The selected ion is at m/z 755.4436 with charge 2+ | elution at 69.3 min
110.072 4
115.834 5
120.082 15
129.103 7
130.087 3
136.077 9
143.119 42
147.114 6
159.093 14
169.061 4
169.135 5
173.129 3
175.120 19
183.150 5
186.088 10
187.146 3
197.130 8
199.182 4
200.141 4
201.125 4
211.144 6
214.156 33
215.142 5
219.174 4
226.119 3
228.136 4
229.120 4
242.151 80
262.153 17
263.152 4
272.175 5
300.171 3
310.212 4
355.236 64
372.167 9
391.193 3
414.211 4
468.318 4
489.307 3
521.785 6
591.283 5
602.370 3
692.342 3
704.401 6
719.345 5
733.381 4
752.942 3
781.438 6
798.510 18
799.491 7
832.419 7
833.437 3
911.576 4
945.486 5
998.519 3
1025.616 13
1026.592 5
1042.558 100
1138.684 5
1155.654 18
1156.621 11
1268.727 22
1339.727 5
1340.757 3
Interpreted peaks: 143.12 a1, 175.12 y1, 183.15 int(LP-CO), 211.14 int(LP), 214.16 a2, 242.15 b2, 355.24 b3, 391.19 y3, 468.32 b4, 521.79 y9^2, 591.28 y5, 719.35 y6, 832.42 y7, 945.49 y8, 1042.56 y9, 1155.65 y10, 1268.73 y11
Ranking:
1. (cam)-IALLPLLQAETDR [likely]
Observed mass: 1508.873 Da

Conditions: Source species: Homo sapiens. Sample details: material: kidney biopsy, formalin-fixed paraffin-embedded; clinical group: focal segmental glomerulosclerosis (children). enzyme=trypsin. Data were collected with HCD fragmentation on Q Exactive HF.